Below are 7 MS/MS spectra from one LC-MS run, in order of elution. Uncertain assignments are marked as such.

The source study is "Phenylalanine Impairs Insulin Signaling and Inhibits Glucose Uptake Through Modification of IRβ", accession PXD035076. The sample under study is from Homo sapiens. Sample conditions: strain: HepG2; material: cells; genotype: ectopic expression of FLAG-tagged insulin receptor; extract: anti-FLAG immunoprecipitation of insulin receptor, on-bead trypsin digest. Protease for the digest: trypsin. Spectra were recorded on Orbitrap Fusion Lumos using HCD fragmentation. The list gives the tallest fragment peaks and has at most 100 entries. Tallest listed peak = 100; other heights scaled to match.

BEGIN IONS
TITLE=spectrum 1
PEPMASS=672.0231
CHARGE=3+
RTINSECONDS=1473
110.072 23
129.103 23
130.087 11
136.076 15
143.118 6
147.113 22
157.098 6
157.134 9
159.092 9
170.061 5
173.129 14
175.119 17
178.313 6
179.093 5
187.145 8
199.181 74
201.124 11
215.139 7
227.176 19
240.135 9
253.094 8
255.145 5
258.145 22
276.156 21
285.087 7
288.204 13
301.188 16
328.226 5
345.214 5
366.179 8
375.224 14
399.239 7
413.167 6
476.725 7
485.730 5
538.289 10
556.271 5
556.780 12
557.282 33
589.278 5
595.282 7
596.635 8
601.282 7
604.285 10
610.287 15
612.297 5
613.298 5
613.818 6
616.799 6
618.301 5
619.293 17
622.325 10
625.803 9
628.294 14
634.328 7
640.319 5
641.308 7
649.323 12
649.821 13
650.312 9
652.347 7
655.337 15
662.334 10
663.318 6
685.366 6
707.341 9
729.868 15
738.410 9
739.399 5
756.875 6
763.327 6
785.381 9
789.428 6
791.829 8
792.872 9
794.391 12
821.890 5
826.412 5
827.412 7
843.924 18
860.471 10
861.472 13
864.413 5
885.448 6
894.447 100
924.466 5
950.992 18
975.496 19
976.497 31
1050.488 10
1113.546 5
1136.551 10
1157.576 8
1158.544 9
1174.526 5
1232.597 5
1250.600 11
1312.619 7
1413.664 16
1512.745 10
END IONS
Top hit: IITVEKH(cam)PDADSLYVEK [tentative, 55%] or IITVEK(cam)HPDADSLYVEK [doubtful, 15%]
Fragment assignments for the leading candidate: {"110.072": "imm H", "129.103": "y1-H2O+", "130.087": "y1-NH3+", "136.076": "imm Y", "147.113": "y1+", "199.181": "a2+", "227.176": "b2+", "258.145": "y2-H2O+", "276.156": "y2+", "328.226": "b3+", "375.224": "y3+", "538.289": "y4+", "596.635": "y15+++", "634.328": "y16+++", "729.868": "y12++", "738.410": "y6+", "785.381": "y13-H2O++", "794.391": "y13++", "843.924": "y14++", "885.448": "y15-H2O++", "894.447": "y15++", "924.466": "y8+", "950.992": "y16++", "1136.551": "y10+", "1312.619": "y11-H2O+"}

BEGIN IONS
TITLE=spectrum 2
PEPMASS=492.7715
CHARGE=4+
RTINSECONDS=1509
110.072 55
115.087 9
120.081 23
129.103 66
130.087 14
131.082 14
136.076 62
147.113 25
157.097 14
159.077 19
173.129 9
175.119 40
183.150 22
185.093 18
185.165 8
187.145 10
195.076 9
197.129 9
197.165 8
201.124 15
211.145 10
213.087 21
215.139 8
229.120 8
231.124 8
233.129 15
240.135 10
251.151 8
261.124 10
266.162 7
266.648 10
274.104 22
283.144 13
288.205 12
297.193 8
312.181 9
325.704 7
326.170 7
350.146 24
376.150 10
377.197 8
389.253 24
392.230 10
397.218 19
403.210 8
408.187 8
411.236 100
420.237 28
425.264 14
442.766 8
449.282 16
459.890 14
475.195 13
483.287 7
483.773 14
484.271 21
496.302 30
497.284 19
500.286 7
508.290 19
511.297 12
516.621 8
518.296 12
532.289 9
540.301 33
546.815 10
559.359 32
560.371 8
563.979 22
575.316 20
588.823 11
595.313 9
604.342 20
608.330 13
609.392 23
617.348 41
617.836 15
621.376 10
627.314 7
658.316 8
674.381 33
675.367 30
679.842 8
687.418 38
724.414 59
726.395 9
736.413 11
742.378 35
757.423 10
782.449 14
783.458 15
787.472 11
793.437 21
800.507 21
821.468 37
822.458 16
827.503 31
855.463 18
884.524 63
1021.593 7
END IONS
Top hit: KHLEINPDHPIVE(cam)TLR [tentative, 55%]
Fragment assignments: {"110.072": "imm H", "175.119": "y1+", "266.162": "b2+", "288.205": "y2+", "389.253": "y3+", "442.766": "y7++", "508.290": "b4+", "511.297": "y8++", "575.316": "y4+", "604.342": "b5-NH3+", "608.330": "y10-H2O++", "621.376": "b5+", "674.381": "y5+", "787.472": "y6+", "884.524": "y7+", "1021.593": "y8+"}

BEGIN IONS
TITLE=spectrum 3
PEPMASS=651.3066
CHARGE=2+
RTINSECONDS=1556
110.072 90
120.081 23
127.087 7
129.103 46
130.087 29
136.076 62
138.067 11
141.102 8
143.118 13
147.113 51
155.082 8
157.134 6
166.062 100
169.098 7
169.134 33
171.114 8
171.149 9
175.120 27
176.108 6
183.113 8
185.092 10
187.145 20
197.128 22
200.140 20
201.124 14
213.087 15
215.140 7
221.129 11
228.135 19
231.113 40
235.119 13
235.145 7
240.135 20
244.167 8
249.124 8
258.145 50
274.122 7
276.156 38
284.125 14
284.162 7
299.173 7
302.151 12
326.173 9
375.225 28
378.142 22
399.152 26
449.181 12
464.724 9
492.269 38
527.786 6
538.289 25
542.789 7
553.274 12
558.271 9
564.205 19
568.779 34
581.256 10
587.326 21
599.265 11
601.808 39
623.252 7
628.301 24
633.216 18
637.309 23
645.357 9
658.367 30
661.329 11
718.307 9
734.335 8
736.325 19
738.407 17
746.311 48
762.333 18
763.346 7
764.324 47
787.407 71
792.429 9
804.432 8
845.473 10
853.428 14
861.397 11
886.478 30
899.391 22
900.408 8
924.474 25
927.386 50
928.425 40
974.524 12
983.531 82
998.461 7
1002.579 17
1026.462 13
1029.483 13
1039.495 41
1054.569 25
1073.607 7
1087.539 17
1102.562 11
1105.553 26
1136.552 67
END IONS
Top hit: (fo)-HPDADSLYVEK [fairly confident, 90%]
Modified residues: formylation on the N-terminus
Precursor mass error: +3.9 ppm
Share of listed intensity explained: 50%
Fragment assignments: {"110.072": "imm H", "129.103": "y1-H2O+", "130.087": "y1-NH3+", "136.076": "imm Y", "138.067": "a1+", "147.113": "y1+", "166.062": "b1+", "183.113": "int(SL-H2O)", "185.092": "int(PD-CO)", "201.124": "int(SL)", "213.087": "int(PD)", "235.119": "a2+", "258.145": "y2-H2O+", "276.156": "y2+", "284.125": "int(PDA)", "375.225": "y3+", "378.142": "b3+", "399.152": "int(PDAD)", "449.181": "b4+", "538.289": "y4+", "564.205": "b5+", "568.779": "y10++", "599.265": "int(PDADSL)", "736.325": "a7+", "738.407": "y6+", "746.311": "b7-H2O+", "764.324": "b7+", "853.428": "y7+", "899.391": "a8+", "924.474": "y8+", "927.386": "b8+", "998.461": "a9+", "1026.462": "b9+", "1039.495": "y9+", "1136.552": "y10+"}

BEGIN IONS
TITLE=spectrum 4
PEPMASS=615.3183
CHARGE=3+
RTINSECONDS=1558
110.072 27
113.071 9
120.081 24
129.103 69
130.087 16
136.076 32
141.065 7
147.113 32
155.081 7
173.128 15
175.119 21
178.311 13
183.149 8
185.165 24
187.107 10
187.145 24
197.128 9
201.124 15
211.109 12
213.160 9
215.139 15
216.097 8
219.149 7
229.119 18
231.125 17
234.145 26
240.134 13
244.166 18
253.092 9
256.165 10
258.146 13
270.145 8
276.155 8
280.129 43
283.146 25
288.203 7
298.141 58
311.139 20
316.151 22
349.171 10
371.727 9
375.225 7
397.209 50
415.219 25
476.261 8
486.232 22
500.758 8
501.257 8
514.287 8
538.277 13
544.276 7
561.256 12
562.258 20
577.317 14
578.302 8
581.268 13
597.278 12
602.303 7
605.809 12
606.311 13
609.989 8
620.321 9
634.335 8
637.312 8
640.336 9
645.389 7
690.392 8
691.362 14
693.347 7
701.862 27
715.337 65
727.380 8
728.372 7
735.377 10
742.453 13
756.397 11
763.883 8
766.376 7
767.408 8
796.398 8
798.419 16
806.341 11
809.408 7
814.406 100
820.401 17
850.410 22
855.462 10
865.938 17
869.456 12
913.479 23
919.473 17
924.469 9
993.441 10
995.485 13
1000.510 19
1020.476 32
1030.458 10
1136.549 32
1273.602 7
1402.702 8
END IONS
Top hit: ITVEKHPDADSLYVEK [confident, 99%]
Modified residues: none
Precursor mass error: -1.8 ppm
Share of listed intensity explained: 22%
Fragment assignments: {"110.072": "imm H", "129.103": "y1-H2O+", "130.087": "y1-NH3+", "136.076": "imm Y", "147.113": "y1+", "187.145": "a2+", "197.128": "b2-H2O+", "215.139": "b2+", "258.146": "y2-H2O+", "276.155": "y2+", "375.225": "y3+", "538.277": "y4+", "634.335": "y5-NH3+", "637.312": "y11++", "690.392": "b6-H2O+", "735.377": "b13++", "865.938": "y15++", "924.469": "y8+", "1136.549": "y10+", "1273.602": "y11+"}

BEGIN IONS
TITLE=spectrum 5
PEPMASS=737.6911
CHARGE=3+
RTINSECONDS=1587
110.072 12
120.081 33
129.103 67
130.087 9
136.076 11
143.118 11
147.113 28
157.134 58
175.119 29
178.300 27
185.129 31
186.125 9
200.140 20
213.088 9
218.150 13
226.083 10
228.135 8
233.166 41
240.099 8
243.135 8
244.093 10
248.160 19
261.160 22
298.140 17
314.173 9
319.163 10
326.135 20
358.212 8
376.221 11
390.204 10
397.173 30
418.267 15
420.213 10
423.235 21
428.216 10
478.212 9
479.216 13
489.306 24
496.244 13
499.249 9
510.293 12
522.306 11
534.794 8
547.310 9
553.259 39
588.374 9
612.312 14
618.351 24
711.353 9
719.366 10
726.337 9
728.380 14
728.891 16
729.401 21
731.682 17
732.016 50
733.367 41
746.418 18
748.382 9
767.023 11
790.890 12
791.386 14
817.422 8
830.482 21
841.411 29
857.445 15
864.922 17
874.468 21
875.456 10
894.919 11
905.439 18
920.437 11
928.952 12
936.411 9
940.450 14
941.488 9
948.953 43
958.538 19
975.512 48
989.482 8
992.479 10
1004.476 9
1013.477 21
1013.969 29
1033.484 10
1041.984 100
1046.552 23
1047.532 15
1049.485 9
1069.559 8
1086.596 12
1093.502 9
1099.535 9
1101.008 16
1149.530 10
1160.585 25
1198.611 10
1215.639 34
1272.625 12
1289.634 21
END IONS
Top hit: KGESQTDIEITRE(cam)EDFTR [doubtful, 25%] or KGESQTDIEITREE(cam)DFTR [doubtful, 25%] or KGESQTDIEITREED(cam)FTR [doubtful, 20%]
Fragment assignments for the leading candidate: {"120.081": "imm F", "175.119": "y1+", "186.125": "b2+", "298.140": "b3-NH3+", "423.235": "y3+", "612.312": "y9++", "731.682": "prec-H2O+++", "732.016": "prec-NH3+++", "733.367": "y11++", "790.890": "y12++", "791.386": "y12++ iso1", "841.411": "y13++", "894.919": "b15++", "905.439": "y14++", "940.450": "y15-NH3++", "948.953": "y15++", "1004.476": "y16-H2O++", "1013.477": "y16++", "1033.484": "y17-NH3++", "1041.984": "y17++", "1093.502": "y8-NH3+"}

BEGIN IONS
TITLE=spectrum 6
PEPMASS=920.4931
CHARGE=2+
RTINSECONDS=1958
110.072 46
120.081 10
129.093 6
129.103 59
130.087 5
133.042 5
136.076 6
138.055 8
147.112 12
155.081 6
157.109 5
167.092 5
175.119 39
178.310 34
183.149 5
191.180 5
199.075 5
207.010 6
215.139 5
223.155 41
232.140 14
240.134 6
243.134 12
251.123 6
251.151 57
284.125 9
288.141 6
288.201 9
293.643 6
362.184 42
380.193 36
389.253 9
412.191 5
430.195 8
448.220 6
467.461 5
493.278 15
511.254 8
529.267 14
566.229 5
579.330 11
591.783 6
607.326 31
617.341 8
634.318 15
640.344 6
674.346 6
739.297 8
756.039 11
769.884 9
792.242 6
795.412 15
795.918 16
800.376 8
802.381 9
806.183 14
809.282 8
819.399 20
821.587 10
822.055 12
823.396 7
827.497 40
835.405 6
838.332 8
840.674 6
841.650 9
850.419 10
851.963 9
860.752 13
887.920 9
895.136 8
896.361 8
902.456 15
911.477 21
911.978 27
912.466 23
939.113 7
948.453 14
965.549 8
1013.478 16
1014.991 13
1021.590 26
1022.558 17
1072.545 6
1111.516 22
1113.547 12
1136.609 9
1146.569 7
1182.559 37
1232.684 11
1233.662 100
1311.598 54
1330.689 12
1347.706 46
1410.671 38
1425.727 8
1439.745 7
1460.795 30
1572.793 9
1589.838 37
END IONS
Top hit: HLEINPDH(cam)PIVETLR [fairly confident, 90%]
Modified residues: carbamidomethylation on H8
Precursor mass error: +4.2 ppm
Share of listed intensity explained: 51%
Fragment assignments: {"110.072": "imm H", "157.109": "y1-H2O+", "175.119": "y1+", "215.139": "int(TL)", "223.155": "a2+", "243.134": "int(LE)", "251.151": "b2+", "288.201": "y2+", "362.184": "b3-H2O+", "380.193": "b3+", "389.253": "y3+", "493.278": "b4+", "579.330": "a5+", "607.326": "b5+", "617.341": "y10++", "674.346": "y11++", "795.412": "y13++", "795.918": "y13++ iso1", "802.381": "b7-NH3+", "819.399": "b7+", "827.497": "y7+", "851.963": "y14++", "911.477": "prec-H2O++", "911.978": "prec-NH3++", "1013.478": "b8+", "1021.590": "y8+", "1136.609": "y9+", "1233.662": "y10+", "1330.689": "y11-NH3+", "1347.706": "y11+", "1460.795": "y12+", "1572.793": "y13-NH3+", "1589.838": "y13+"}

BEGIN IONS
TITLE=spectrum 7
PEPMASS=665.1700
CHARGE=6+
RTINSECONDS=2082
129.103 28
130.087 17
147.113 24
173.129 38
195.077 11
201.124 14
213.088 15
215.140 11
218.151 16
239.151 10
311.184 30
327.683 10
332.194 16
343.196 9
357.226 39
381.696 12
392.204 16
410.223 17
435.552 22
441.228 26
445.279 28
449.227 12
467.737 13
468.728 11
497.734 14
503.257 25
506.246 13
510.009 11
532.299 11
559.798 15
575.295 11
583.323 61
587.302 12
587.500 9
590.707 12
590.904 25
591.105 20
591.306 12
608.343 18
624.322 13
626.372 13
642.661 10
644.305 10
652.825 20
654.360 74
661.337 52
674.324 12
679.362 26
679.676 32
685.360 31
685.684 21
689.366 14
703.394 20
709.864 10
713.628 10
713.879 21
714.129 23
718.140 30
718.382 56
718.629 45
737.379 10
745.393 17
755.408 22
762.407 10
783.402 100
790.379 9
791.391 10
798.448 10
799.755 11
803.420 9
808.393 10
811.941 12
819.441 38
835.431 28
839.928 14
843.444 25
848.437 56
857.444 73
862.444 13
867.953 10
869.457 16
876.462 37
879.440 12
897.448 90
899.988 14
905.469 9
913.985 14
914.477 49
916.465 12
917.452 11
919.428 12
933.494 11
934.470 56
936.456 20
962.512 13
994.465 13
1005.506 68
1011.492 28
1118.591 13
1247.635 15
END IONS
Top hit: SLRPEAENNPGLPQPALGEMIQM(ox)AGEIADGMAYLAANK at M+2 [tentative, 40%] or SLRPEAENNPGLPQPALGEM(ox)IQMAGEIADGMAYLAANK at M+2 [tentative, 40%] or SLRPEAENNP(ox)GLPQPALGEMIQMAGEIADGMAYLAANK at M+2 [doubtful, 5%]
Fragment assignments for the leading candidate: {"129.103": "y1-H2O+", "130.087": "y1-NH3+", "147.113": "y1+", "173.129": "a2+", "201.124": "b2+", "327.683": "b6++", "332.194": "y3+", "357.226": "b3+", "392.204": "b7++", "449.227": "b8++", "497.734": "b9-NH3++", "506.246": "b9++", "583.323": "b5+", "654.360": "b6+", "755.408": "a7+", "783.402": "b7+", "869.457": "a8+", "879.440": "b8-H2O+", "897.448": "b8+", "994.465": "b9-NH3+", "1011.492": "b9+"}